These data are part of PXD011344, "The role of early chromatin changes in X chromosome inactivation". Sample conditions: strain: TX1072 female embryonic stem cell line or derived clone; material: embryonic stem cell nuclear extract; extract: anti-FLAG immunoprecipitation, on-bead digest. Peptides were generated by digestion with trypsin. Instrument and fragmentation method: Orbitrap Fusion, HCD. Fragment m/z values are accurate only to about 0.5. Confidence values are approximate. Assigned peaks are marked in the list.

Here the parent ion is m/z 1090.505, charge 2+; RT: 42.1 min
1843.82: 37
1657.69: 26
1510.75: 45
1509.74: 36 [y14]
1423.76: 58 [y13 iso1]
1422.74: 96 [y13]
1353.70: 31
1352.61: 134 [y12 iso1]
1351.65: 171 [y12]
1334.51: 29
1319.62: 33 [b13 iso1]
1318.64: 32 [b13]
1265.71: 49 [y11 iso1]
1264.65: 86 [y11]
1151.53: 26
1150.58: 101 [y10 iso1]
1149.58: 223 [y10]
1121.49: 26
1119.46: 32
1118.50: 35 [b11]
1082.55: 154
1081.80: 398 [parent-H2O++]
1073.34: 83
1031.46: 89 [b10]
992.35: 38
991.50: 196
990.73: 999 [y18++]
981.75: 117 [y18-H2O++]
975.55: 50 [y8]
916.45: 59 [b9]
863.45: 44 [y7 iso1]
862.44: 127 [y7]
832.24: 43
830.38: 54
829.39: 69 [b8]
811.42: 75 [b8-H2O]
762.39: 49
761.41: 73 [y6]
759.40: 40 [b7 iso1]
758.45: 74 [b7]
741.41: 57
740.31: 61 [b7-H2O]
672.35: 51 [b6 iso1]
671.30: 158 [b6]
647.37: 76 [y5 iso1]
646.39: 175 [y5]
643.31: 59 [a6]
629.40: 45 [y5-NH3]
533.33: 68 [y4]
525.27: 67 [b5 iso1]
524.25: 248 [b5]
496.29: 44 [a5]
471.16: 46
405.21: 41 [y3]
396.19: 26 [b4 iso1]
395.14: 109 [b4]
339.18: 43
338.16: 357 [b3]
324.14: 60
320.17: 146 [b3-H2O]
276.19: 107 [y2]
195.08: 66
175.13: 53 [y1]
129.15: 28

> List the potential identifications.
SLHGEFSASDSSLTDIQETR
Conf.: 99%
Lower-ranked matches: none

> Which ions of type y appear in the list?
y1, y2, y3, y4, y5, y6, y7, y8, y10, y11, y12, y13, y14 and y18.